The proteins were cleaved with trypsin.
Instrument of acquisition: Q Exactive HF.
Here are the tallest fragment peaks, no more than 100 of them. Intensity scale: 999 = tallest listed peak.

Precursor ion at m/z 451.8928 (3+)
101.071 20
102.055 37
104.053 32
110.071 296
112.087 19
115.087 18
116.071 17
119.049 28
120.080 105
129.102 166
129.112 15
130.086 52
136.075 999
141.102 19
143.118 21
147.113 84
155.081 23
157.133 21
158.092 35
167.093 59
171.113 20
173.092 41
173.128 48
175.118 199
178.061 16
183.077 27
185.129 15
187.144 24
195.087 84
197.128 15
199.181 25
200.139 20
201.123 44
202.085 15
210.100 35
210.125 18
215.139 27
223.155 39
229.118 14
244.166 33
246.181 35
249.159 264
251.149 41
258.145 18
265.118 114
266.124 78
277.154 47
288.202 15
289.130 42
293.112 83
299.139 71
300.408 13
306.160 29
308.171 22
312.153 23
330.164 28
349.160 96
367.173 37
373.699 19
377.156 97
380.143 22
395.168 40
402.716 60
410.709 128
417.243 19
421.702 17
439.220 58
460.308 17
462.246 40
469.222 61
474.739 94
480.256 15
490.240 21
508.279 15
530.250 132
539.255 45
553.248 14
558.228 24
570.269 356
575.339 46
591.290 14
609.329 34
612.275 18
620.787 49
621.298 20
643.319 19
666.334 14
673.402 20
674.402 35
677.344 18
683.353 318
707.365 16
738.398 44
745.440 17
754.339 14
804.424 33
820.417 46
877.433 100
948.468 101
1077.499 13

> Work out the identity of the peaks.
175.118 → y1 +R
306.160 → y2 +M
469.222 → y3 +Y
570.269 → y4 +T
683.353 → y5 +I
820.417 → y6 +H
410.709 → y6++
877.433 → y7 +G
439.220 → y7++
948.468 → y8 +A
474.739 → y8++
539.255 → y9++ +E
620.787 → y10++ +Y
277.154 → b2 +LY
158.092 → y1-NH3
289.130 → y2-NH3
553.248 → y4-NH3
530.250 → y9-H2O++
612.275 → y10-NH3++
249.159 → a2
167.093 → int(GH-CO)
187.144 → int(IT-CO)
195.087 → int(GH)
197.128 → int(IT-H2O)
215.139 → int(IT)
223.155 → int(HI-CO)
251.149 → int(HI)
265.118 → int(TY)
266.124 → int(AGH)
293.112 → int(YE)
308.171 → int(GHI)
395.168 → int(EAGH)
102.055 → Imm-E
104.053 → Imm-M
110.071 → Imm-H
112.087 → Imm-R-NH3
129.112 → Imm-R
136.075 → Imm-Y

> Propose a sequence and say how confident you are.
LYEAGHITYMR (confidence 99%)

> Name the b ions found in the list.
b2.

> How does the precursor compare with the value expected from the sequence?
Theory gives m/z 451.8922; the error is then +1.4 ppm.